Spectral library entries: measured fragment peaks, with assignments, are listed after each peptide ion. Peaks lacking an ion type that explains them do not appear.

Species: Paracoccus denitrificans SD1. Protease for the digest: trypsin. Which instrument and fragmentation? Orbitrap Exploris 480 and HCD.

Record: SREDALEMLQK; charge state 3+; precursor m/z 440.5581
[
1) [101.071,1141] [Imm-Q]
2) [102.055,2563] [Imm-E]
3) [104.053,1235] [Imm-M]
4) [129.102,1051] [y1-H2O]
5) [130.086,693] [y1-NH3]
6) [147.113,1309] [y1]
7) [227.114,438] [b2-NH3]
8) [242.150,1130] [LQ internal]
9) [257.161,1547] [y2-H2O]
10) [258.144,2455] [y2-NH3]
11) [261.090,1060] [EM internal]
12) [275.171,1692] [y2]
13) [356.164,521] [LEM-H2O internal]
14) [373.189,757] [MLQ internal]
15) [374.174,443] [LEM internal]
16) [388.255,2314] [y3]
17) [488.209,5674] [b4]
18) [519.296,2954] [y4]
19) [531.255,784] [a5]
20) [559.247,10000] [b5]
21) [630.327,1425] [y5-H2O]
22) [644.336,1011] [a6]
23) [648.337,3674] [y5]
24) [672.329,2988] [b6]
25) [761.415,523] [y6]
26) [773.373,395] [a7]
27) [801.373,1516] [b7]
]
Est. probability: 0.99